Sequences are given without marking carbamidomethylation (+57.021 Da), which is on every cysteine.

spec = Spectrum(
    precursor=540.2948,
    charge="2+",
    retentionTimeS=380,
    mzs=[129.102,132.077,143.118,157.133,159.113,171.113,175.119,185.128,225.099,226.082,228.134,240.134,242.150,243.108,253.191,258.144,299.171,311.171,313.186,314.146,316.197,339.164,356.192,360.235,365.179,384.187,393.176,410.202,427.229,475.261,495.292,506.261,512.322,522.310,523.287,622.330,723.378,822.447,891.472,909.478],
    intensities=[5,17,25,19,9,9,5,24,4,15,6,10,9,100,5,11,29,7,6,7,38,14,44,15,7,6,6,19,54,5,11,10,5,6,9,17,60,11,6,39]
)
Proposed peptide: GLSVTFDGKR 99%
Modified residues: none
Formula: C47H78N14O15
Calculated monoisotopic mass: 1078.5771 Da
Error: -1.9 ppm
Matched intensity: 30%
Backbone bonds with an ion: 7 of 9
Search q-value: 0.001
Neutral mass: 1078.575 Da
Residues the ladder does not order: G1-L2, G8-K9
Assigned peaks:
y1 +R: 175.12
y3 +GK: 360.24
y4 +D: 475.26
y5 +F: 622.33
y6 +T: 723.38
y7 +V: 822.45
y8 +S: 909.48
b2 +GL: 171.11
b3 +S: 258.14
y8-18: 891.47
b3-18: 240.13
a2: 143.12

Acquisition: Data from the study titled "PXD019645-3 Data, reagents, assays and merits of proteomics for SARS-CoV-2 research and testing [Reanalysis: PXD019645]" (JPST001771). Sample details: material: cells. Digestion was done with trypsin. Acquired on Orbitrap Fusion Lumos.